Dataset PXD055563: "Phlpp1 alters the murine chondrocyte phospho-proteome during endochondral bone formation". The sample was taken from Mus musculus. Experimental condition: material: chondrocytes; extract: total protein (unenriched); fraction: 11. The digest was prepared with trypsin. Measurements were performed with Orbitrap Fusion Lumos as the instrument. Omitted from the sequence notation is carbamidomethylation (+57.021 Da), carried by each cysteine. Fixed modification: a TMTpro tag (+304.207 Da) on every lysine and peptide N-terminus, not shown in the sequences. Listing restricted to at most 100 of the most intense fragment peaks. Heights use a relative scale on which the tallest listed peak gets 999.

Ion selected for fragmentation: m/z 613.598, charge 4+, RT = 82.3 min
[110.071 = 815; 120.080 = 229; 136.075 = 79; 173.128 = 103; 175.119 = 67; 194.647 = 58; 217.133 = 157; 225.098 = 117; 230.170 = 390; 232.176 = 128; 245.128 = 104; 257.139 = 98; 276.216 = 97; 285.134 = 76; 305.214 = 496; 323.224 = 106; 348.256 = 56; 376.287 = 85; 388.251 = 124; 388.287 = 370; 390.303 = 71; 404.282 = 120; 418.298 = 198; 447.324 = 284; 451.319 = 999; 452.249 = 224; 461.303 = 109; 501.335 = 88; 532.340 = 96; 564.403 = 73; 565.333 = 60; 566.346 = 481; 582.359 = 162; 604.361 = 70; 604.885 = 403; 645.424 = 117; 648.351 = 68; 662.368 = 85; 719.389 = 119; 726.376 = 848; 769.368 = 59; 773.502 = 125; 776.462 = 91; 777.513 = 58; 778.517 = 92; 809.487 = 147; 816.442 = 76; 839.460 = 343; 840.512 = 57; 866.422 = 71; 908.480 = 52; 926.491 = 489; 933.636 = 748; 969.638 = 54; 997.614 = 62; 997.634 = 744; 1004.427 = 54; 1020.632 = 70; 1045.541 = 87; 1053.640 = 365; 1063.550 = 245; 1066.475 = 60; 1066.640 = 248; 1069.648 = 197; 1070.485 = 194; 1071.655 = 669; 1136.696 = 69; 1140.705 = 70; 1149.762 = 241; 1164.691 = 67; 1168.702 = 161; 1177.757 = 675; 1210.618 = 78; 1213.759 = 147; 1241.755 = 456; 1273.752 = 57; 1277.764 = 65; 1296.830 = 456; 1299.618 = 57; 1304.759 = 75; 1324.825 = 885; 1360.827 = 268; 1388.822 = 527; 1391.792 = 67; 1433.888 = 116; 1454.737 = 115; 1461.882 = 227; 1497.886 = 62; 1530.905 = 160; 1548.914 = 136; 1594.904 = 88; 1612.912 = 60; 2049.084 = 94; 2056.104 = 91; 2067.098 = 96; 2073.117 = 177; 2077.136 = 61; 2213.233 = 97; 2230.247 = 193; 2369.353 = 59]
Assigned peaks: [(451.319, "y1"), (1324.825, "b6-CH4SO"), (726.376, "y3"), (110.071, "immonium H"), (933.636, "b3-CH4SO"), (997.634, "b3"), (1177.757, "b5-CH4SO"), (1388.822, "b6"), (305.214, "intact tag"), (926.491, "y5"), (566.346, "y2"), (1241.755, "b5"), (839.460, "y4"), (1360.827, "a6"), (1063.550, "y6"), (120.080, "immonium F"), (1461.882, "b7-CH4SO"), (452.249, "b1"), (1213.759, "a5"), (1548.914, "b8-CH4SO"), (1454.737, "y9"), (1594.904, "b8-H2O"), (501.335, "b2-CH4SO"), (1045.541, "y6-H2O"), (1210.618, "y7"), (1612.912, "b8"), (565.333, "b2"), (969.638, "a3"), (908.480, "y5-H2O")]
Proposed peptide: M(+15.99)IKPFFHSLCDK
Probability: 0.99
Lower-ranked matches: none close
Modifications: oxidation on M1
Calculated monoisotopic mass: 2450.3636 Da
From protein: Thioredoxin (Txn, P10639)
Measured neutral mass: 2450.363 Da
Order not fixed by the main ion series: P4-F5